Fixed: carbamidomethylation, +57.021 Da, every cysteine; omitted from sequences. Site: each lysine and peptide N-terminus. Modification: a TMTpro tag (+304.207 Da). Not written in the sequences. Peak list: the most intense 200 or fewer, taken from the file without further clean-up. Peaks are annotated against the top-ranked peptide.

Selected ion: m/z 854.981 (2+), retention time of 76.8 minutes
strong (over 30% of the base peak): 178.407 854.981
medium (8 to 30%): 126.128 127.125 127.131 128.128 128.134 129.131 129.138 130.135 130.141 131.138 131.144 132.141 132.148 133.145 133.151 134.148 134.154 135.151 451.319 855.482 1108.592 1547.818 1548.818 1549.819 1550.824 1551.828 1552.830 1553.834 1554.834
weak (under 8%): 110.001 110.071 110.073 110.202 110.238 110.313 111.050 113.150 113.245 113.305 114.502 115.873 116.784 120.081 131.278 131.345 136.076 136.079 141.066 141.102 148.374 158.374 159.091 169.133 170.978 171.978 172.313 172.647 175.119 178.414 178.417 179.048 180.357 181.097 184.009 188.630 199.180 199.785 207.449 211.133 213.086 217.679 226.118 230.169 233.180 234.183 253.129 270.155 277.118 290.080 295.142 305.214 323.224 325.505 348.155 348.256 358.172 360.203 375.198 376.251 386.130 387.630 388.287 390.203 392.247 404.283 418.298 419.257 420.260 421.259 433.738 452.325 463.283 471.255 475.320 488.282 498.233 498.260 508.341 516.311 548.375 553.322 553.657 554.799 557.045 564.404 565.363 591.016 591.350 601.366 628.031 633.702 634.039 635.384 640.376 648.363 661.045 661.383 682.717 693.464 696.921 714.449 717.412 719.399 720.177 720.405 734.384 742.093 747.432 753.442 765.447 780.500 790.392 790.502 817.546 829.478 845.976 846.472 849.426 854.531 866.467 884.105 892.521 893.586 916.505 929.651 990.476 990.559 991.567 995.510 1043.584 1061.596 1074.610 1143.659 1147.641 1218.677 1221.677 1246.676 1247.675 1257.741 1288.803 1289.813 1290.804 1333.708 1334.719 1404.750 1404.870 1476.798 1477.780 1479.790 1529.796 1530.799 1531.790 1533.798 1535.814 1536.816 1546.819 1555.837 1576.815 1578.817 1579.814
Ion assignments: 175.119 [y1 +R]; 375.198 [y3 +SP[Oxidation]]; 488.282 [y4 +L]; 601.366 [y5 +I]; 714.449 [y6 +L]; 990.559 [y8 +FE]; 1061.596 [y9 +A]; 1246.676 [y11 +GQ]; 1333.708 [y12 +S]; 376.251 [b1 +A]; 463.283 [b2 +S]; 648.363 [b4 +GQ]; 719.399 [b5 +A]; 866.467 [b6 +F]; 995.510 [b7 +E]; 1108.592 [b8 +L]; 1221.677 [b9 +I]; 270.155 [y2-H2O]; 358.172 [y3-NH3]; 471.255 [y4-NH3]; 1043.584 [y9-H2O]; 348.256 [a1]; 845.976 [parent-H2O++]; 854.981 [parent++]; 348.155 [int. AFE]; 390.203 [int. FEL]; 120.081 [Imm-F]; 305.214 [whole tag]; 126.128 [reporter ion]; 127.125 [reporter ion]; 127.131 [reporter ion]; 128.128 [reporter ion]; 128.134 [reporter ion]; 129.131 [reporter ion]; 129.138 [reporter ion]; 130.135 [reporter ion]; 130.141 [reporter ion]; 131.138 [reporter ion]; 131.144 [reporter ion]; 132.141 [reporter ion]; 132.148 [reporter ion]; 133.145 [reporter ion]; 133.151 [reporter ion]; 134.148 [reporter ion]; 134.154 [reporter ion]; 135.151 [reporter ion]; 720.405 [b5 iso1]; 846.472 [parent-H2O++ iso1]; 855.482 [parent++ iso1]; 991.567 [y8 iso1]; 1247.675 [y11 iso1]; 1334.719 [y12 iso1]
Potential peptides:
#1 ASGQAFELILSP[Oxidation]R 0.75
Neutral mass: 1707.947 Da

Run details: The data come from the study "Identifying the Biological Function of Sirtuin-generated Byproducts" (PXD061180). Sample species: Homo sapiens. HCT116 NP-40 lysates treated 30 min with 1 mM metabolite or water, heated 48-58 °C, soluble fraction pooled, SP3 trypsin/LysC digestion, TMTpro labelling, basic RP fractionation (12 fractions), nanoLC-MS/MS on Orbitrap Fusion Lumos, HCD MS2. Sample details: strain: HCT116; material: cell lysate; extract: soluble fraction after 48-58 °C heat gradient; multiplexed treatments: water control, O-acetyl-ADP-ribose, ADP-ribose, nicotinamide, NAD, AMP (1 mM each). Proteolytic enzyme: trypsin. MS2 spectra: HCD, acquired on Orbitrap Fusion Lumos.